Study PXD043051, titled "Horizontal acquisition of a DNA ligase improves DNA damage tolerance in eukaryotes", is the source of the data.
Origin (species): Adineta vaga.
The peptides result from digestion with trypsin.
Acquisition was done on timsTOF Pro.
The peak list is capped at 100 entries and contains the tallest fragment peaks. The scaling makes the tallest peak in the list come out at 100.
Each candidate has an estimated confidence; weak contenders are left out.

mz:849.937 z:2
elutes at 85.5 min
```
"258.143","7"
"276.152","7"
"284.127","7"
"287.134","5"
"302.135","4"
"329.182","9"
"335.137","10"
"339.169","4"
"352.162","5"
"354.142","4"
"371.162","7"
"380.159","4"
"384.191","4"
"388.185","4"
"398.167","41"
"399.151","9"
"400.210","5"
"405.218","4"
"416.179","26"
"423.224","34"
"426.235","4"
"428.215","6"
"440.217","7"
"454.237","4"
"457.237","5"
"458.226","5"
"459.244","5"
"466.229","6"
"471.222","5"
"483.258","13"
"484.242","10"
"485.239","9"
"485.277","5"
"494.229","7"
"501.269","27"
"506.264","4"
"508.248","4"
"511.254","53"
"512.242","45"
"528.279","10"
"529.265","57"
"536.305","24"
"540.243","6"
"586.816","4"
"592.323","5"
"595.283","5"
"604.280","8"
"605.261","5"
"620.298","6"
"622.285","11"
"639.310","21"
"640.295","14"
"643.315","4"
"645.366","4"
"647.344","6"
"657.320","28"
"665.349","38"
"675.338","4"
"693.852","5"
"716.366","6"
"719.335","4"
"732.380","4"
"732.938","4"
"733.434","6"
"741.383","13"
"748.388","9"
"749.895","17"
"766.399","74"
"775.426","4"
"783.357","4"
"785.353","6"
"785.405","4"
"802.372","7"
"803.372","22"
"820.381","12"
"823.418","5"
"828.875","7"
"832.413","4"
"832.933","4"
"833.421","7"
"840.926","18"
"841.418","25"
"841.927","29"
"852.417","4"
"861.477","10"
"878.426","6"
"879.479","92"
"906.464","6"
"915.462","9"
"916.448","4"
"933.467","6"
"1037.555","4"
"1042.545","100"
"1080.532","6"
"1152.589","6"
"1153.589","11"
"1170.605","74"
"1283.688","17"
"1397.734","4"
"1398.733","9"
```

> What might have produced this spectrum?
1. EATNLQYLTELFEK (almost certain)

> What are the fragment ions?
276.15 -> y2; 423.22 -> y3; 536.31 -> y4; 665.35 -> y5; 766.40 -> y6; 879.48 -> y7; 1042.55 -> y8; 1170.61 -> y9; 1283.69 -> y10; 1397.73 -> y11; 749.90 -> y12^2; 785.41 -> y13^2; 302.14 -> b3; 416.18 -> b4; 529.27 -> b5; 657.32 -> b6; 820.38 -> b7; 933.47 -> b8; 258.14 -> y2-H2O; 405.22 -> y3-H2O; 647.34 -> y5-H2O; 748.39 -> y6-H2O; 861.48 -> y7-H2O; 1152.59 -> y9-H2O; 1153.59 -> y9-NH3; 741.38 -> y12-NH3^2; 284.13 -> b3-H2O; 398.17 -> b4-H2O; 399.15 -> b4-NH3; 511.25 -> b5-H2O; 512.24 -> b5-NH3; 639.31 -> b6-H2O; 640.30 -> b6-NH3; 802.37 -> b7-H2O; 915.46 -> b8-H2O; 916.45 -> b8-NH3; 388.19 -> a4; 501.27 -> a5; 840.93 -> precursor-H2O^2; 841.42 -> precursor-NH3^2; 287.13 -> int(ATN); 329.18 -> int(TNL); 457.24 -> int(TNLQ); 506.26 -> int(QYLT); 841.93 -> precursor-NH3^2 iso1